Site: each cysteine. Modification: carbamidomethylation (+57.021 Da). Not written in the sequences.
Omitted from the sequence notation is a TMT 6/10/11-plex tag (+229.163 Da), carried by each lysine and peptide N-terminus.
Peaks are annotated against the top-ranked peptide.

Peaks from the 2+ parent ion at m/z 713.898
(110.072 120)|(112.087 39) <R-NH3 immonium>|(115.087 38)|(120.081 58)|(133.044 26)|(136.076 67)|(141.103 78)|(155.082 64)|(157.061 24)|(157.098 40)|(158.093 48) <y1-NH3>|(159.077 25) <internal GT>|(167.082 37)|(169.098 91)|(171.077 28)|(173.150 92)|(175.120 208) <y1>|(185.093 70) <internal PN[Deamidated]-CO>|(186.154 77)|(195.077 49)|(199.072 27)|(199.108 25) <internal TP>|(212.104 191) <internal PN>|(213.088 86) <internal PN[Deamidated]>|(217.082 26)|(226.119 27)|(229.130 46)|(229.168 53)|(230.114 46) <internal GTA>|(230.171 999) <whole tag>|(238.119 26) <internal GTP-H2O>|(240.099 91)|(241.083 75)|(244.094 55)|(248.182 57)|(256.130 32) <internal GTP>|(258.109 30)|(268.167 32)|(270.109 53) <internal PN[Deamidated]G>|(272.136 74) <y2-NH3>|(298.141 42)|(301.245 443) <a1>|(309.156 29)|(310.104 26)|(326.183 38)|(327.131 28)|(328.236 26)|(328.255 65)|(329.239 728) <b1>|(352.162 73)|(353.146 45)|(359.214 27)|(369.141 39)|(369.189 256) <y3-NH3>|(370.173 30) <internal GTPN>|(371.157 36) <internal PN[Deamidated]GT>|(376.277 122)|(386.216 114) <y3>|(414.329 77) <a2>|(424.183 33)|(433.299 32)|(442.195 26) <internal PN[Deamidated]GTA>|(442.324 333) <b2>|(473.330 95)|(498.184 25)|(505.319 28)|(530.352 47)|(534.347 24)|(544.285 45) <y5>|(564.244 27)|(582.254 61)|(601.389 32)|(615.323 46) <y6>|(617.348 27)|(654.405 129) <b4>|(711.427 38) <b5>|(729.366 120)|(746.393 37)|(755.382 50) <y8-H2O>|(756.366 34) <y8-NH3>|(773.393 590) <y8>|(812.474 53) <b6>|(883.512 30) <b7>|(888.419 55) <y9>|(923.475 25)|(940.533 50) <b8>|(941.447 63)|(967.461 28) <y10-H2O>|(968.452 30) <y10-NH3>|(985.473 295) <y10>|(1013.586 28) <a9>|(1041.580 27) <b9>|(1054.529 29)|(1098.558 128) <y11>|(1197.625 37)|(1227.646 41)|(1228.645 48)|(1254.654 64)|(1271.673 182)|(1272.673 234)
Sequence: VLPN[Deamidated]GTAGTPNR [high]
Cleavages seen: 10 of 11; Protein: Klotho (Kl, O35082); Position in protein: 158-169; Protein's organism: Mus musculus; Neutral mass: 1425.781 Da; Order taken from the database: P10-N11

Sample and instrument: The sample analysed here came from Mus musculus. Recorded for this sample: strain: C57BL/6J; material: pancreatic islets.